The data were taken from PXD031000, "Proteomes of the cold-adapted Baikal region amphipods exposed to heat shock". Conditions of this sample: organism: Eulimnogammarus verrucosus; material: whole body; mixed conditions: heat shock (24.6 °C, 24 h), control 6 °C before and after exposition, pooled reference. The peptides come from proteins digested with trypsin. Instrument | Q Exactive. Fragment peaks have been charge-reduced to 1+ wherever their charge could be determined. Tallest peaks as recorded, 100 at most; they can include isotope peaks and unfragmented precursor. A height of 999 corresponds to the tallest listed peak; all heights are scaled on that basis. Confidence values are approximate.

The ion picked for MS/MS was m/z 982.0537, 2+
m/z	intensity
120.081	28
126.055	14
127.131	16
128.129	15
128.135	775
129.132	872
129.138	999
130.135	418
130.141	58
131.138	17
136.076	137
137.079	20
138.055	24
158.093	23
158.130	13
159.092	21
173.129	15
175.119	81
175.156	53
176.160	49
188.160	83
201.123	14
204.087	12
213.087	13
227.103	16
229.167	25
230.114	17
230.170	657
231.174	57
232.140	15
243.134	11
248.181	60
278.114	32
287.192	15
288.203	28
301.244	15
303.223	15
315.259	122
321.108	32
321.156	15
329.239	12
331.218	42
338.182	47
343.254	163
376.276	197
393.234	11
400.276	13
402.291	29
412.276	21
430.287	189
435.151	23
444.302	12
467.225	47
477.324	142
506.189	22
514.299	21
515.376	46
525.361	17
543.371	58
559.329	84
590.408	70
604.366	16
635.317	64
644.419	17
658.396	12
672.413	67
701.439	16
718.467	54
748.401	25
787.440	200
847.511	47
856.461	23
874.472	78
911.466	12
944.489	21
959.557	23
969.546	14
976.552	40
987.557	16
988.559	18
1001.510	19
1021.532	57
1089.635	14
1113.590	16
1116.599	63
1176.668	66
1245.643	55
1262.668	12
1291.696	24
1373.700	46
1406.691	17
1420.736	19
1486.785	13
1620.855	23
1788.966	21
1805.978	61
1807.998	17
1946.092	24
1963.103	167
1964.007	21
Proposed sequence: (tmt)-SLLDESIETLEQK(tmt)
Confidence in the match: 0.55
Next best: (tmt)-SLLDEISETLEQK(tmt), 0.15; (tmt)-LSLDEISETLEQK(tmt), 0.05
Precursor neutral mass: 1962.093 Da
Peak labels under the best match: 127.131 is reporter; 128.129 is reporter; 128.135 is reporter; 129.132 is reporter; 129.138 is reporter; 130.135 is reporter; 130.141 is reporter; 131.138 is reporter; 230.170 is tag ion; 231.174 is tag ion isotope; 376.276 is y1; 402.291 is a2; 412.276 is b2-H2O; 430.287 is b2; 515.376 is a3; 525.361 is b3-H2O; 543.371 is b3; 658.396 is b4; 787.440 is b5; 847.511 is y5; 856.461 is b6-H2O; 874.472 is b6; 959.557 is a7; 969.546 is b7-H2O; 976.552 is y6; 987.557 is b7; 988.559 is b7 isotope; 1089.635 is y7; 1116.599 is b8; 1176.668 is y8; 1420.736 is y10; 1963.103 is precursor